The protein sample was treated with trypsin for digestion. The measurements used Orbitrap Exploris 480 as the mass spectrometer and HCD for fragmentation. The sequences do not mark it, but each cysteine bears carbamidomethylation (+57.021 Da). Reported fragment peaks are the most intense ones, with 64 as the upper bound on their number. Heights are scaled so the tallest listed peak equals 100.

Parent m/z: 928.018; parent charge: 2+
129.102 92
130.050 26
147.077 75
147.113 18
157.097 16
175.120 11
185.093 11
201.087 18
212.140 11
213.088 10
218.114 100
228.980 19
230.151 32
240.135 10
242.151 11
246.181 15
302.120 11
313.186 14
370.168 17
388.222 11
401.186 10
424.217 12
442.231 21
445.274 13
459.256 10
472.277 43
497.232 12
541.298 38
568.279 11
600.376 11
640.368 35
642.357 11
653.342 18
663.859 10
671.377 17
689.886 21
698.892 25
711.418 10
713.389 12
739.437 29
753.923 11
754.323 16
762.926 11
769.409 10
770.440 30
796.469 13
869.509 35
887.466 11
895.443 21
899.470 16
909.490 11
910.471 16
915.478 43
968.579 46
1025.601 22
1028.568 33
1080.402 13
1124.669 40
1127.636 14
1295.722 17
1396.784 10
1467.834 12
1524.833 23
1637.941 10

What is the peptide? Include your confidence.
TKPGSTVVVVGVGNTAGIAQ
Confidence: firm, 98%
Not ruled out: none close

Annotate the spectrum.
int VG-CO 129.102
y1-NH3 130.050
y1 147.077
int VG 157.097
y2-NH3 201.087
b2-H2O 212.140
y2 218.114
b2 230.151
int AGI 242.151
y3-H2O 313.186
y4 388.222
y5-NH3 442.231
y5 459.256
int PGSTVV 541.298
b7 671.377
b15-H2O++ 689.886
b15++ 698.892
b17-H2O++ 753.923
b17++ 762.926
b8 770.440
b9 869.509
y10 887.466
b10 968.579
b11 1025.601
b12 1124.669
b14 1295.722
b15 1396.784
b16 1467.834
b17 1524.833
b18 1637.941
Likely co-fragmented peptide: SPDGSEYETNLENAM[Oxidation]VIGEEKPEVK [z=3] - y1 147.113, b2 185.093, y2 246.181, y4 472.277, y5 600.376, y8 915.478, y9 1028.568, y10 1127.636